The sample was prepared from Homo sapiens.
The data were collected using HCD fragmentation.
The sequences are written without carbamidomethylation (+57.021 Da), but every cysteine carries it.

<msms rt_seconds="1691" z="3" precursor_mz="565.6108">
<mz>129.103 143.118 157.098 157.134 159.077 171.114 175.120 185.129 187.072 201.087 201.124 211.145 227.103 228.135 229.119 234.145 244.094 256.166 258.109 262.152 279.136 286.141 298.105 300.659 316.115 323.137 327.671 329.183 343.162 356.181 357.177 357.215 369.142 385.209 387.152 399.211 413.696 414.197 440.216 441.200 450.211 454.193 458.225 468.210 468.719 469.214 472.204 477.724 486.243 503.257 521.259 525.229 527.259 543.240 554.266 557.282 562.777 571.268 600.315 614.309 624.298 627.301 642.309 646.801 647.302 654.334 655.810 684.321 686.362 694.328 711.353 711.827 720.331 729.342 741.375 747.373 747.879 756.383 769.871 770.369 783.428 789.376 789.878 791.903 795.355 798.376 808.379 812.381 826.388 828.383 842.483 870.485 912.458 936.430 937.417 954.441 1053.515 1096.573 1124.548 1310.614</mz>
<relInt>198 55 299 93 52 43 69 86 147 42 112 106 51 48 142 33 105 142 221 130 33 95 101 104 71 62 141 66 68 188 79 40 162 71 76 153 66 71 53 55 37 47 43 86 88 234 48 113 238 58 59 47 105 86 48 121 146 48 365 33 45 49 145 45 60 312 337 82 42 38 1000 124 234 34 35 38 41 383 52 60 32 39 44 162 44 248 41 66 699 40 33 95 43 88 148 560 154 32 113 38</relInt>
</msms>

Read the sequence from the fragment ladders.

Since the precursor at m/z 565.6108 has charge 3+, its neutral mass is 1693.811 Da.

y ions read from the C-terminal end; the starting point is water plus a proton (19.018):
y1 175.120: +156.102 = R
y2 262.152: +87.032 = S
y3 399.211: +137.059 = H
y4 486.243: +87.032 = S
y5 557.282: +71.039 = A
y6 654.334: +97.052 = P
y7 711.353: +57.019 = G
y8 826.388: +115.035 = perhaps D
y9 954.441: +128.053 = Q
y10 1053.515: +99.074 = V
y11 1124.548: +71.033 = A
y? 1310.614: +186.066 = possibly W, or A + D, or E + G
Taking the last y ion from MH+ leaves 384.20 = unidentified residues

The b series goes from the N-terminus, and its starting value is a proton (1.007):
b? 157.098: +156.091 = possibly R, or G + V
b? 256.166: +99.068 = V
b? 385.209: +129.043 = E
b? 571.268: +186.059 = possibly A + D, or E + G
b? 642.309: +71.041 = A
b? 741.375: +99.066 = V

These singly charged ions give only part of the sequence: <156.091>VE<186.059>AVQ<115.035>GPASHSR.

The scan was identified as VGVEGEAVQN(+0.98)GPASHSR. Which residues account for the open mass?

Gap 156.091 -> VG (156.090)
Gap 186.059 -> GE (186.064)
Gap 115.035 -> N(+0.98) (115.027)
Peptide mass: 1693.802 Da (calculated).

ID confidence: firm
Fragment ions: 175.120 is y1, 262.152 is y2, 399.211 is y3, 486.243 is y4, 557.282 is y5, 654.334 is y6, 327.671 is y6^2+, 711.353 is y7, 356.181 is y7^2+, 826.388 is y8, 413.696 is y8^2+, 954.441 is y9, 477.724 is y9^2+, 1053.515 is y10, 527.259 is y10^2+, 1124.548 is y11, 562.777 is y11^2+, 627.301 is y12^2+, 1310.614 is y13, 655.810 is y13^2+, 720.331 is y14^2+, 769.871 is y15^2+, 798.376 is y16^2+, 157.098 is b2, 256.166 is b3, 385.209 is b4, 571.268 is b6, 642.309 is b7, 741.375 is b8, 469.214 is y4-NH3, 694.328 is y7-NH3, 808.379 is y8-H2O, 936.430 is y9-H2O, 937.417 is y9-NH3, 468.719 is y9-H2O^2+, 554.266 is y11-NH3^2+, 646.801 is y13-H2O^2+, 647.302 is y13-NH3^2+, 789.376 is y16-H2O^2+, 624.298 is b7-H2O, 129.103 is a2, 357.215 is a4, 143.118 is int. AV-CO, 159.077 is int. AS, 171.114 is int. AV, 187.072 is int. EG, 201.087 is int. EA, 201.124 is int. VE-CO, 228.135 is int. VQ, 229.119 is int. VE, 244.094 is int. QN(+0.98), 258.109 is int. GEA, 286.141 is int. GVE, 298.105 is int. EGE-H2O, 316.115 is int. EGE, 343.162 is int. VQN(+0.98), 357.177 is int. GEAV, 387.152 is int. EGEA, 414.197 is int. AVQN(+0.98), 770.369 is y15^2+ isotope, 789.878 is y16-H2O^2+ isotope